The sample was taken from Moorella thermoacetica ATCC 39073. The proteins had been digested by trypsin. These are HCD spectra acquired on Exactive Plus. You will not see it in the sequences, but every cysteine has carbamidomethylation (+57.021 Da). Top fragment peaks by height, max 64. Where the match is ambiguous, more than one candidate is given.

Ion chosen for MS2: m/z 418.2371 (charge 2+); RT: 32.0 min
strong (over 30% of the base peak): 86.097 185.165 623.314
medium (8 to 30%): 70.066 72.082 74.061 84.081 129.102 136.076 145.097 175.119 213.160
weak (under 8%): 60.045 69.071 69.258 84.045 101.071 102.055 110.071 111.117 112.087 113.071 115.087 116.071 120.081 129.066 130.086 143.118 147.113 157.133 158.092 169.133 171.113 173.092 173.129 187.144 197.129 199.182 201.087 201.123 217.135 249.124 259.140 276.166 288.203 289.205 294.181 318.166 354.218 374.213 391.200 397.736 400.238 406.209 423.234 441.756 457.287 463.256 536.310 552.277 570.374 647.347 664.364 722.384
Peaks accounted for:
- y1+, 175.12
- y2+, 276.17
- y3+, 423.23
- y4+, 552.28
- y5+, 623.31
- y6+, 722.38
- b2+, 213.16
- y1-NH3+, 158.09
- y2-NH3+, 259.14
- y3-NH3+, 406.21
- a2+, 185.17
- internal VA-CO, 143.12
- internal VA, 171.11
- internal AE-CO, 173.09
- internal AE, 201.09
- internal FT, 249.12
- V immonium, 72.08
- T immonium, 74.06
- E-H2O immonium, 84.05
- L/I immonium, 86.10
- E immonium, 102.06
- R-NH3 immonium, 112.09
- F immonium, 120.08
Candidate sequences:
1. IVAEFTR	99%
Chemical formula: C38H62N10O11 | Explained intensity: 69% | Observed mass: 834.460 Da